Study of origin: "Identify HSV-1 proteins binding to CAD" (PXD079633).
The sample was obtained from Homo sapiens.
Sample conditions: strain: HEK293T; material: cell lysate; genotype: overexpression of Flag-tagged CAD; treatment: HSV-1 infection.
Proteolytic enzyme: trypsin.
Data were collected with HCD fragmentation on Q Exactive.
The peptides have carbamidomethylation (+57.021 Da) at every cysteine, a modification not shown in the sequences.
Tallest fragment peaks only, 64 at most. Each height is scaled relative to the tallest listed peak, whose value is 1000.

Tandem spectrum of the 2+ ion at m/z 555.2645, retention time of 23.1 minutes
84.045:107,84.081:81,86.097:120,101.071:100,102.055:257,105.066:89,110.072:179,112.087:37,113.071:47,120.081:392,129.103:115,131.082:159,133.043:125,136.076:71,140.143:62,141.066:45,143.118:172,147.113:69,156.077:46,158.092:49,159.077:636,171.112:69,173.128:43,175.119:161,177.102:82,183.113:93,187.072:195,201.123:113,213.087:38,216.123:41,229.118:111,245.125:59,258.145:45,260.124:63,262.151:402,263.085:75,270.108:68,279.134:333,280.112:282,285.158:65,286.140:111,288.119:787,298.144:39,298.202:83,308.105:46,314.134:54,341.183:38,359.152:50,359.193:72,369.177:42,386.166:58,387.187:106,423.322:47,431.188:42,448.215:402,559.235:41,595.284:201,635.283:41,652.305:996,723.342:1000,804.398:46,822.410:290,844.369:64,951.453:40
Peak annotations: imm E-H2O (84.05) | imm E (102.06) | imm R-NH3 (112.09) | imm F (120.08) | a2 (131.08) | b2-H2O (141.07) | int. VA-CO (143.12) | y1-NH3 (158.09) | b2 (159.08) | int. VA (171.11) | y1 (175.12) | int. GE (187.07) | int. EV-CO (201.12) | int. EV (229.12) | y2-NH3 (245.13) | a3 (260.12) | y2 (262.15) | b3-H2O (270.11) | int. GEV (286.14) | b3 (288.12) | y5²⁺ (298.14) | a4 (359.19) | b4-H2O (369.18) | b4 (387.19) | y4-NH3 (431.19) | y4 (448.22) | y5 (595.28) | y6-NH3 (635.28) | y6 (652.31) | y7 (723.34) | y8-H2O (804.40) | y8 (822.41) | y9 (951.45)
Leading candidate: TGEVAGFGESR, confident
Mods: none | Molecular formula: C46H72N14O18 | Monoisotopic mass: 1108.5149 Da | Precursor mass error: -0.4 ppm | Share of listed intensity explained: 73% | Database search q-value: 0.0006 | Cleavage: one end was not made by the enzyme | Order not shown by the fragments: T1-G2, G8-E9